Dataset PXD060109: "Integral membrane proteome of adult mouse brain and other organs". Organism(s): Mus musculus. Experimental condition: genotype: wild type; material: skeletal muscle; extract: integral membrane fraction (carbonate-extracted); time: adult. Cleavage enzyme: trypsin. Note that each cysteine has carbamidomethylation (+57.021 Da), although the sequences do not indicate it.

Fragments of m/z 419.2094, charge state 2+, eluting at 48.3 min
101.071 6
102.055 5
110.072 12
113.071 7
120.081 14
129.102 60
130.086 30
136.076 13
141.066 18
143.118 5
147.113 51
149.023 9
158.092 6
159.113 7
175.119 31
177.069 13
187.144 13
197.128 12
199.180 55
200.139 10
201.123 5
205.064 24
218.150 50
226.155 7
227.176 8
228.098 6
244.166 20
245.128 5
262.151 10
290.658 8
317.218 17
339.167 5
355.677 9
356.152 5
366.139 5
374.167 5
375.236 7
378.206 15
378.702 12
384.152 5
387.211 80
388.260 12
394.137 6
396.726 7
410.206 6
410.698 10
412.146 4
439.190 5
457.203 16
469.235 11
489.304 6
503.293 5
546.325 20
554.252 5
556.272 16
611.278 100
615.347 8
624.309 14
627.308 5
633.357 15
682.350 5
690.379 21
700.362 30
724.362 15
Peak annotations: 147.113: y1+, 218.150: y2+, 317.218: y3+, 489.304: y5+, 546.325: y6+, 633.357: y7+, 690.379: y8+, 205.064: b2+, 129.102: y1-H2O+, 130.086: y1-NH3+, 200.139: y2-H2O+, 201.123: y2-NH3+, 615.347: y7-H2O+, 141.066: b2-CH4SO+, 228.098: b3-CH4SO+, 457.203: b6-CH4SO+, 556.272: b7-CH4SO+, 627.308: b8-CH4SO+, 177.069: a2+, 387.211: parent-CH4SO++, 410.206: parent-H2O++, 410.698: parent-NH3++
Assignment: M[+15.9949]GSGTAVAK
ID confidence: very high, 99%
Chemical formula: C33H60N10O13S
Calculated mass: 836.4062 Da
Explained intensity: 47%
Cleavages seen: 7 of 8
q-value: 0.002